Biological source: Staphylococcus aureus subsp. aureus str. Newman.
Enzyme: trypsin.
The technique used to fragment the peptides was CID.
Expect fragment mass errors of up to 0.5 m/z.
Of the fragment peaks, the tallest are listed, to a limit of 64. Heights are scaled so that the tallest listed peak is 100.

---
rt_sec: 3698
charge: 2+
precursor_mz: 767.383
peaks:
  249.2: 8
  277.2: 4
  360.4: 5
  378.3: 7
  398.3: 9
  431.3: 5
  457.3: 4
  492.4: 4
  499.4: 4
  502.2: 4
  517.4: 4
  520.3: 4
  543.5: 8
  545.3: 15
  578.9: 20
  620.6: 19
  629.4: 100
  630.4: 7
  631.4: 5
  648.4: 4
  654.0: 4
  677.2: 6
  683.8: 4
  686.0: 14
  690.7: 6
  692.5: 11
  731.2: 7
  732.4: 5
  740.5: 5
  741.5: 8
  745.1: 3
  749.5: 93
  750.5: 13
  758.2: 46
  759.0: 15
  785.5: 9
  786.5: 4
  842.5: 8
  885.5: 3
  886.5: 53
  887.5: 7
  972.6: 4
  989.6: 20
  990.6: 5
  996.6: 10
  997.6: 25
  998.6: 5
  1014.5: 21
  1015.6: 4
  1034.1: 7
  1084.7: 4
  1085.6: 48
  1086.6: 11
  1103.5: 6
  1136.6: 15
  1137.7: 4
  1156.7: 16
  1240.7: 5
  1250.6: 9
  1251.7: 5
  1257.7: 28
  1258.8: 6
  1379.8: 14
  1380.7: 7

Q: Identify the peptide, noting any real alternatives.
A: YLTAAQHGFFNEK[Label:13C(6)15N(2)], confident, 99%

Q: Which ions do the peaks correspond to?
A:
m/z 398.3: y3
m/z 545.3: y4
m/z 692.5: y5
m/z 749.5: y6
m/z 886.5: y7
m/z 1014.5: y8
m/z 1085.6: y9
m/z 543.5: y9 2+
m/z 1156.7: y10
m/z 578.9: y10 2+
m/z 1257.7: y11
m/z 629.4: y11 2+
m/z 686.0: y12 2+
m/z 277.2: b2
m/z 378.3: b3
m/z 520.3: b5
m/z 648.4: b6
m/z 785.5: b7
m/z 842.5: b8
m/z 989.6: b9
m/z 1136.6: b10
m/z 1250.6: b11
m/z 1379.8: b12
m/z 996.6: y8-H2O
m/z 997.6: y8-NH3
m/z 1240.7: y11-NH3
m/z 620.6: y11-H2O 2+
m/z 360.4: b3-H2O
m/z 431.3: b4-H2O
m/z 972.6: b9-NH3
m/z 249.2: a2
m/z 492.4: a5
m/z 758.2: p-H2O 2+
m/z 750.5: y6 isotope
m/z 786.5: b7 isotope
m/z 887.5: y7 isotope
m/z 990.6: b9 isotope
m/z 998.6: y8-NH3 isotope
m/z 1015.6: y8 isotope
m/z 1086.6: y9 isotope
m/z 1137.7: b10 isotope
m/z 1251.7: b11 isotope
m/z 1258.8: y11 isotope
m/z 1380.7: b12 isotope

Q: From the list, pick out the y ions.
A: y3, y4, y5, y6, y7, y8, y9, y10, y11 and y12.

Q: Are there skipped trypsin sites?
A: Zero.

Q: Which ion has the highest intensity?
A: The peak at m/z 629.4 is y11 2+: the last 11 residues (TAAQHGFFNEK), charge 2+.